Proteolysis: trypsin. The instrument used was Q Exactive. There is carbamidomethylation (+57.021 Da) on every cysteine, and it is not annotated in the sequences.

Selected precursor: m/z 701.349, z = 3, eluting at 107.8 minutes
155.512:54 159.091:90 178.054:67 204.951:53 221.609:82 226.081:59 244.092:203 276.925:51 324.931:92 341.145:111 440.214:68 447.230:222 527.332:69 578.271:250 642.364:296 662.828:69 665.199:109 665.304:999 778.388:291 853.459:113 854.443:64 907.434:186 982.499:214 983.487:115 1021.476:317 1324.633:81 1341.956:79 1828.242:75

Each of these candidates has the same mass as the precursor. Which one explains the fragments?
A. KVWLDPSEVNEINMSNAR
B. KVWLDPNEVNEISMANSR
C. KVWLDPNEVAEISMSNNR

It's B: KVWLDPNEVNEISMANSR.

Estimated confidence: 99%
Peak annotations: 159.091 (immonium W); 226.081 (internal-NE-H2O); 244.092 (internal-NE); 341.145 (internal-PNE); 440.214 (internal-LDPN); 447.230 (y4); 527.332 (b4); 578.271 (y5); 642.364 (b5); 662.828 (b11++); 665.304 (y6); 778.388 (y7); 853.459 (b7); 907.434 (y8); 982.499 (b8); 1021.476 (y9); 1324.633 (b11)